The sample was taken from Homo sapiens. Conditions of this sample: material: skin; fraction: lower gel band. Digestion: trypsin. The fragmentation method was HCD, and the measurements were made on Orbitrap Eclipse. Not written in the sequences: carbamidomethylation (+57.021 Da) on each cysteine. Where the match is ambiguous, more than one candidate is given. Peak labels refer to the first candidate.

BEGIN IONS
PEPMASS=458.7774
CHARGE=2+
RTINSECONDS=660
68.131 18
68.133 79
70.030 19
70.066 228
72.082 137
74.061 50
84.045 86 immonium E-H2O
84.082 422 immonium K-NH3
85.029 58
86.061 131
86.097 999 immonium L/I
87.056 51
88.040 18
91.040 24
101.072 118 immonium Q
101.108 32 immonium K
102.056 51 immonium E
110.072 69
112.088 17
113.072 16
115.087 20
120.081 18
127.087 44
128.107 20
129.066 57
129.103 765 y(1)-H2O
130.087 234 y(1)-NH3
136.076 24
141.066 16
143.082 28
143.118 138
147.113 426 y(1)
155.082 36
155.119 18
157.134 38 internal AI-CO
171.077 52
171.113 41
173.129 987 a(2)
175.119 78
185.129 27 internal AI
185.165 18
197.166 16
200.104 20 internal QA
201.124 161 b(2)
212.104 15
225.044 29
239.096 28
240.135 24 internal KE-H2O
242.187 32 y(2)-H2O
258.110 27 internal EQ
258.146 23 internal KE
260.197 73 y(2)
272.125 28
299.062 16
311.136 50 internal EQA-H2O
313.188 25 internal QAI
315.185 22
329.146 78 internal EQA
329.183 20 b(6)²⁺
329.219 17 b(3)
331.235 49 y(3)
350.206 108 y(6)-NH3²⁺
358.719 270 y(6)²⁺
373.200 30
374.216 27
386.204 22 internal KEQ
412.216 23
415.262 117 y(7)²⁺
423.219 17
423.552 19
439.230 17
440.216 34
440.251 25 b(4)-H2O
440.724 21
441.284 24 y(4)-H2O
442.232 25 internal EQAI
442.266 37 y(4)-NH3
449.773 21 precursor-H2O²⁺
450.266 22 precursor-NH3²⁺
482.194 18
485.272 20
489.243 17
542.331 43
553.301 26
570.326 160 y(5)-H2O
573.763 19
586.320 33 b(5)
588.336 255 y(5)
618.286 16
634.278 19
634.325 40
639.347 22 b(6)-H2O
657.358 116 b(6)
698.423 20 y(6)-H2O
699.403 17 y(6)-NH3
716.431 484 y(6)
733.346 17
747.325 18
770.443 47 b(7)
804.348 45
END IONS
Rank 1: SLKEQAIK
Confidence: secure
Chemical formula: C40H73N11O13
Theoretical neutral mass: 915.5389 Da
Precursor error: +1.4 ppm
Bond coverage: 6 of 7
Measured neutral mass: 915.540 Da
Order not shown by the fragments: E4-Q5
Likely interfering peptide: LGEEDAGAR, 2+, precursor 459.22. Ions: 171.113 [b(2)], 175.119 [y(1)], 374.216 [y(4)], 489.243 [y(5)], 618.286 [y(6)], 747.325 [y(7)], 804.348 [y(8)]